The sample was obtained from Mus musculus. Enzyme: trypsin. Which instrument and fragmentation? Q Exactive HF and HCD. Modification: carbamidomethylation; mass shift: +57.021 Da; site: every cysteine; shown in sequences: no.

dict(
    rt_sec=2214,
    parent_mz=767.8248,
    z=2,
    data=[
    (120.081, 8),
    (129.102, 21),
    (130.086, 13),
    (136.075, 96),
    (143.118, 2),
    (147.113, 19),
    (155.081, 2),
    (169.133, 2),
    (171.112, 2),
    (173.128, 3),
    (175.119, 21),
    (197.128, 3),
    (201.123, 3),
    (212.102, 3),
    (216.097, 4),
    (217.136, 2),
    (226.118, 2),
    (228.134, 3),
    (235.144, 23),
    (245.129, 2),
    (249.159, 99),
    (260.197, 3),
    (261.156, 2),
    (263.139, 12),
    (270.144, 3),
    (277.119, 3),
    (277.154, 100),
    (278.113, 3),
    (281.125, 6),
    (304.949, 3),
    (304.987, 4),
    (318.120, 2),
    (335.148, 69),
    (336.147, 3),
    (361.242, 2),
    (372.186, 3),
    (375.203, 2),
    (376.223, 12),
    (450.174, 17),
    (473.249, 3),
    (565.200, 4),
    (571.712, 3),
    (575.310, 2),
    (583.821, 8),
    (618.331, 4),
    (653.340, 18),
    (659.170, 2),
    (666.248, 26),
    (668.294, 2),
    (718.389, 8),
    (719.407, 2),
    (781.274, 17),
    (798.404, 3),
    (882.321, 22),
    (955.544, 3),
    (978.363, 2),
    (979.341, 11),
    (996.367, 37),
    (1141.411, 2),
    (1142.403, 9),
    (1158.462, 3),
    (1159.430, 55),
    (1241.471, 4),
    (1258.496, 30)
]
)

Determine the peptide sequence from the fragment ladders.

The precursor m/z of 767.8248 at charge 2+ translates to a neutral mass of 1533.635 Da.

Take water plus a proton (19.018) as the start and read the y series from the C-terminus:
y1 175.119: +156.101 = R
y2 335.148: +160.029 = C(+57.02)
y3 450.174: +115.026 = maybe D
y4 565.200: +115.026 = D
y5 666.248: +101.048 = T
y6 781.274: +115.026 = D
y7 882.321: +101.047 = T
y8 996.367: +114.046 = N
y9 1159.430: +163.063 = Y
y10 1258.496: +99.066 = V
Gap between the last y ion and the whole peptide (MH+): 276.15 = possibly L/I + Y

b series (read from the N-terminus; start 1.007, a proton):
b2 277.154: +276.147 = possibly L/I + Y
b3 376.223: +99.069 = V

Putting the steps together: [276.147]VYNTDTD[115.026]CR. This is not a full sequence.

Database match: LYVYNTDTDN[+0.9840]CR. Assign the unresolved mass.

- LY: calculated 276.147, observed 276.147
- N[+0.9840]: calculated 115.027, observed 115.026
The whole peptide comes to 1533.641 Da, against 1533.635 measured.

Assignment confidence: secure, 99%
Labelled peaks: 136.075 is imm. Y, 175.119 is y1, 216.097 is int NT, 235.144 is int YV-CO, 249.159 is a2, 263.139 is int YV, 277.154 is b2, 278.113 is int YN, 318.120 is y2-NH3, 335.148 is y2, 376.223 is b3, 450.174 is y3, 565.200 is y4, 666.248 is y5, 781.274 is y6, 882.321 is y7, 978.363 is y8-H2O, 979.341 is y8-NH3, 996.367 is y8, 1141.411 is y9-H2O, 1142.403 is y9-NH3, 1159.430 is y9, 1241.471 is y10-NH3, 1258.496 is y10